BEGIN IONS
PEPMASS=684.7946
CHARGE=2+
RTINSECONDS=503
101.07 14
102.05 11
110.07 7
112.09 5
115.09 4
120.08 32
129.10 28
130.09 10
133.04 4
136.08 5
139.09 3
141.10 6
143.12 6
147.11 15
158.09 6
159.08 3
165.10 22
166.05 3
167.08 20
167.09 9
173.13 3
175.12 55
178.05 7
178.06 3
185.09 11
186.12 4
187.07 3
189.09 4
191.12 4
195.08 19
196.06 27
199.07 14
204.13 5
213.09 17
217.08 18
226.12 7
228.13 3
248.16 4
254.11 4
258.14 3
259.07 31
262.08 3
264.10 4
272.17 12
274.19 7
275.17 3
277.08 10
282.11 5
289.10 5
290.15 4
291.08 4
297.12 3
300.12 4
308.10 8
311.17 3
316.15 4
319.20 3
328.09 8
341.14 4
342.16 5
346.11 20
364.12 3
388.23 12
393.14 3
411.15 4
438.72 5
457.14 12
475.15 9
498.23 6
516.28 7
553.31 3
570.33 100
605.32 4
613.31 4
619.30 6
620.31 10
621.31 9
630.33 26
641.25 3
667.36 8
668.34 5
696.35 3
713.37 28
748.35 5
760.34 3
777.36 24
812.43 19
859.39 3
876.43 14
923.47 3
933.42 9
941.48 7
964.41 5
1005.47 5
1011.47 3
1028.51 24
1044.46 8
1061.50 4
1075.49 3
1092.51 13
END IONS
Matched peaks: 175.12 [y(1)+], 274.19 [y(2)+], 388.23 [y(3)+], 516.28 [y(4)+], 630.33 [y(5)+], 777.36 [y(6)+], 876.43 [y(7)+], 438.72 [y(7)++], 1005.47 [y(8)+], 1092.51 [y(9)+], 277.08 [b(2)+], 364.12 [b(3)+], 158.09 [y(1)-NH3+], 613.31 [y(5)-NH3+], 713.37 [y(6)-CH4SO+], 760.34 [y(6)-NH3+], 812.43 [y(7)-CH4SO+], 941.48 [y(8)-CH4SO+], 1028.51 [y(9)-CH4SO+], 213.09 [b(2)-CH4SO+], 259.07 [b(2)-H2O+], 300.12 [b(3)-CH4SO+], 346.11 [b(3)-H2O+], 475.15 [b(4)-H2O+], 102.05 [a(1)+], 316.15 [internal SEV], 101.07 [imm Q], 112.09 [imm R-NH3]
Best match: EM(ox)SEVM(ox)NQNVR, confident, 99%
PTMs: oxidation on M2 and oxidation on M6 | Formula: C52H89N17O22S2 | Calculated mass: 1367.5810 Da | Precursor mass error: -4.6 ppm | Matched intensity: 39% | Backbone bonds with an ion: 9 of 10 | Residues the ladder does not order: E1-M2

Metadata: The proteins underwent trypsin digestion. These are HCD spectra acquired on Q Exactive HF.